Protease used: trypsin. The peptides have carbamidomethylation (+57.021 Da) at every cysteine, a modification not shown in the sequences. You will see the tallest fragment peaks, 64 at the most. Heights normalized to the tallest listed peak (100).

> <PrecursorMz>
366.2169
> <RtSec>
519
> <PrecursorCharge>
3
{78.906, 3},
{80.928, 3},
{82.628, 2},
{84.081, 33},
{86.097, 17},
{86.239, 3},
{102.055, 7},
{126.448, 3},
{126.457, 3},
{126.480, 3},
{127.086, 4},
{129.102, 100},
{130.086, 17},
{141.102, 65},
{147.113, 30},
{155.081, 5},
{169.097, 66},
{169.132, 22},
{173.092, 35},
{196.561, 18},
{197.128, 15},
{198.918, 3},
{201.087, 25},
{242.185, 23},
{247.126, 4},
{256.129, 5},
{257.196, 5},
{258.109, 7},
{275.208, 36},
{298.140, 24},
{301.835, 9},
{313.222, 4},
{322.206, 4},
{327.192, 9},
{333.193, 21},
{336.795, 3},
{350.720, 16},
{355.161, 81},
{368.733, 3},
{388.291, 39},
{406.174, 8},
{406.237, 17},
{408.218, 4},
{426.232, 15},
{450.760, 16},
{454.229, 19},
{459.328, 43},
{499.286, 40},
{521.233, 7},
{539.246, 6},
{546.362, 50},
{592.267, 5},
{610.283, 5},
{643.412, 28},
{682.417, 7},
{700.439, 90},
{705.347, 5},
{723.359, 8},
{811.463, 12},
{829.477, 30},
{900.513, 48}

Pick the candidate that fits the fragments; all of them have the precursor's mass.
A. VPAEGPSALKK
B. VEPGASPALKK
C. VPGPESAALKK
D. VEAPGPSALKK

VPAEGPSALKK (A). A count of matched b and y ions gives 14 for A, 8 for B, 8 for C and 11 for D.

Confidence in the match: 0.99
Annotation: y1 at 147.113; y2 at 275.208; y3 at 388.291; y4 at 459.328; y5 at 546.362; y6 at 643.412; y7 at 700.439; y7 2+ at 350.720; y8 at 829.477; y9 at 900.513; y9 2+ at 450.760; y10 2+ at 499.286; y10 3+ at 333.193; b2 at 197.128; b5 at 454.229; y1-H2O at 129.102; y1-NH3 at 130.086; y2-H2O at 257.196; y7-H2O at 682.417; y8-H2O at 811.463; y8-H2O 2+ at 406.237; a2 at 169.132; a5 at 426.232; GP-CO internal at 127.086; PA-CO internal at 141.102; GP internal at 155.081; PA internal at 169.097; AE-CO internal at 173.092; AE internal at 201.087; LK internal at 242.185; PSA internal at 256.129; AEG internal at 258.109; PAE internal at 298.140; ALK internal at 313.222; PAEG internal at 355.161; PAEGPS internal at 539.246; imm. K-NH3 at 84.081; imm. L/I at 86.097; imm. E at 102.055